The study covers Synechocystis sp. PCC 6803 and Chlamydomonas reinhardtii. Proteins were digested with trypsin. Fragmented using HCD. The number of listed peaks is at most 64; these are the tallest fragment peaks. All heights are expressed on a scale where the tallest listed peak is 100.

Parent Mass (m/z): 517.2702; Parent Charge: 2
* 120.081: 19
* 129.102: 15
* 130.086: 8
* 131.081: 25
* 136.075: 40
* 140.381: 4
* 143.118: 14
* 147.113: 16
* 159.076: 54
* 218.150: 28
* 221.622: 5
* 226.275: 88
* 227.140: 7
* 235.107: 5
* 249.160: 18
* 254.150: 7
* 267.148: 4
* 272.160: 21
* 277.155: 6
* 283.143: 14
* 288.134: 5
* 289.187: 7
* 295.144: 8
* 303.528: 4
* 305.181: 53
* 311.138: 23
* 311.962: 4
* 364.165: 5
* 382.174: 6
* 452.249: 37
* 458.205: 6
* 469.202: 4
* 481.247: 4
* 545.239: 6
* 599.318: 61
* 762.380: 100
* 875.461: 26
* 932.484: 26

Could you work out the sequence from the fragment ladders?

The precursor appears at m/z 517.2702 with charge 2+; its neutral mass is 1032.526 Da.

The y ions, taken from the C-terminus, build up from water plus a proton (19.018):
y1 147.113: +128.095 = K
y2 218.150: +71.037 = A
y3 305.181: +87.031 = S
y4 452.249: +147.068 = F
y5 599.318: +147.069 = F
y6 762.380: +163.062 = Y
y7 875.461: +113.081 = L/I
y8 932.484: +57.023 = G
From the last y ion to the intact peptide (MH+): 101.05 = T

b series (read from the N-terminus; start 1.007, a proton):
b2 159.076: +158.069 = tentatively A + S, or G + T, order unknown
b3 272.160: +113.084 = L/I

Match: TGLYFFSAK, calculated mass 1032.528 Da. Caveat: nothing in these steps tells L from I.

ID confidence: 99%
Fragment annotation: 120.08: immonium F, 129.10: y1-18, 130.09: y1-17, 131.08: a2, 136.08: immonium Y, 147.11: y1, 159.08: b2, 218.15: y2, 235.11: internal FS, 249.16: internal LY-28, 254.15: b3-18, 267.15: internal FF-28, 272.16: b3, 277.16: internal LY, 283.14: internal YF-28, 295.14: internal FF, 305.18: y3, 311.14: internal YF, 364.17: internal FFS-18, 382.17: internal FFS, 452.25: y4, 458.21: internal YFF, 481.25: internal GLYF, 545.24: internal YFFS, 599.32: y5, 762.38: y6, 875.46: y7, 932.48: y8